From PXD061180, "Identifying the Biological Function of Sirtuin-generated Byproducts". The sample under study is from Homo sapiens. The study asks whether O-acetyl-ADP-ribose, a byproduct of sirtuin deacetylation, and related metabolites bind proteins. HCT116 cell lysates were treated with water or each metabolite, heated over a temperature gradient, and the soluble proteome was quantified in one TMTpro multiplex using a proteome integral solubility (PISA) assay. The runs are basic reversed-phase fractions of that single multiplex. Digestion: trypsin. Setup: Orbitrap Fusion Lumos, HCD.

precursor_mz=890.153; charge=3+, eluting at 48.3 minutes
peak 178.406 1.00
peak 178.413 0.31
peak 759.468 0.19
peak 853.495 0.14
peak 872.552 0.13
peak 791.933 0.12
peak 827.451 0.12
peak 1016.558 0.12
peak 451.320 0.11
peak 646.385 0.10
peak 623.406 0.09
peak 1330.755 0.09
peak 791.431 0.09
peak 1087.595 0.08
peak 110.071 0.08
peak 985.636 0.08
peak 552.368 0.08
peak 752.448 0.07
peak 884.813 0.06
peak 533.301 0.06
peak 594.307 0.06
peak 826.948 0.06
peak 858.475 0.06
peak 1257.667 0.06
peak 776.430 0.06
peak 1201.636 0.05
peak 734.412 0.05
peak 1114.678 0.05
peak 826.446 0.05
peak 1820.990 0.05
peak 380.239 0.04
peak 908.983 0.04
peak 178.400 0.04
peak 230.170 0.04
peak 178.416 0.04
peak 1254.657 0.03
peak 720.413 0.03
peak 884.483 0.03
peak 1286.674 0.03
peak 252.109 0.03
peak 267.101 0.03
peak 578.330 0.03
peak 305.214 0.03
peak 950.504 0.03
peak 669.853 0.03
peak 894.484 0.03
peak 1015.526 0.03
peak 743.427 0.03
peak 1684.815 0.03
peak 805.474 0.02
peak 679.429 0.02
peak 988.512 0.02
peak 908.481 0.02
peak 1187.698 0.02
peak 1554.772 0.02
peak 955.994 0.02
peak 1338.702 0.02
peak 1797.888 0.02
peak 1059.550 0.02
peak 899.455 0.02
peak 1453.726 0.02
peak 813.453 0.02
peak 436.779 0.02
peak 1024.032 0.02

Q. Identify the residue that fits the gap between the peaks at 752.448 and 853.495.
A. Observed difference: 101.047. Matching residue: threonine (T). Residue mass: 101.048.

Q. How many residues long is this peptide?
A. Length: 18 residues.

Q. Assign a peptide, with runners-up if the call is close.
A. [TMTpro]-NNLIIIETDHNAYTEATK[TMTpro] (high, 99%)

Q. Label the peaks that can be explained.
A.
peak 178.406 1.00 unknown
peak 178.413 0.31 unknown
peak 759.468 0.19 b4+
peak 853.495 0.14 y5+
peak 872.552 0.13 b5+
peak 791.933 0.12 b11++ isotope
peak 827.451 0.12 b12++ isotope
peak 1016.558 0.12 y6+
peak 451.320 0.11 y1+
peak 646.385 0.10 b3+
peak 623.406 0.09 y3+
peak 1330.755 0.09 b9+
peak 791.431 0.09 b11++
peak 1087.595 0.08 y7+
peak 110.071 0.08 Imm-H
peak 985.636 0.08 b6+
peak 552.368 0.08 y2+
peak 752.448 0.07 y4+
peak 884.813 0.06 p-NH3+++ isotope
peak 533.301 0.06 b2+
peak 594.307 0.06 unknown
peak 826.948 0.06 b12++
peak 858.475 0.06 unknown
peak 1257.667 0.06 unknown
peak 776.430 0.06 unknown
peak 1201.636 0.05 y8+
peak 734.412 0.05 b10++
peak 1114.678 0.05 b7+
peak 826.446 0.05 unknown
peak 1820.990 0.05 unknown
peak 380.239 0.04 unknown
peak 908.983 0.04 b13++ isotope
peak 178.400 0.04 unknown
peak 230.170 0.04 unknown
peak 178.416 0.04 unknown
peak 1254.657 0.03 unknown
peak 720.413 0.03 unknown
peak 884.483 0.03 p-NH3+++
peak 1286.674 0.03 unknown
peak 252.109 0.03 int HN
peak 267.101 0.03 unknown
peak 578.330 0.03 unknown
peak 305.214 0.03 cleaved tag
peak 950.504 0.03 unknown
peak 669.853 0.03 y9++
peak 894.484 0.03 unknown
peak 1015.526 0.03 unknown
peak 743.427 0.03 unknown
peak 1684.815 0.03 unknown
peak 805.474 0.02 unknown
peak 679.429 0.02 unknown
peak 988.512 0.02 unknown
peak 908.481 0.02 b13++
peak 1187.698 0.02 unknown
peak 1554.772 0.02 y11+
peak 955.994 0.02 unknown
peak 1338.702 0.02 y9+
peak 1797.888 0.02 unknown
peak 1059.550 0.02 unknown
peak 899.455 0.02 unknown
peak 1453.726 0.02 y10+
peak 813.453 0.02 unknown
peak 436.779 0.02 unknown
peak 1024.032 0.02 unknown

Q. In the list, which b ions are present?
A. b2, b3, b4, b5, b6, b7, b9, b10, b11, b12 and b13.

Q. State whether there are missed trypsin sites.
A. Count: 0.

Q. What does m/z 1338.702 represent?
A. The peak at m/z 1338.702 comes from y9+, that is, the last 9 residues (HNAYTEATK), charge 1+.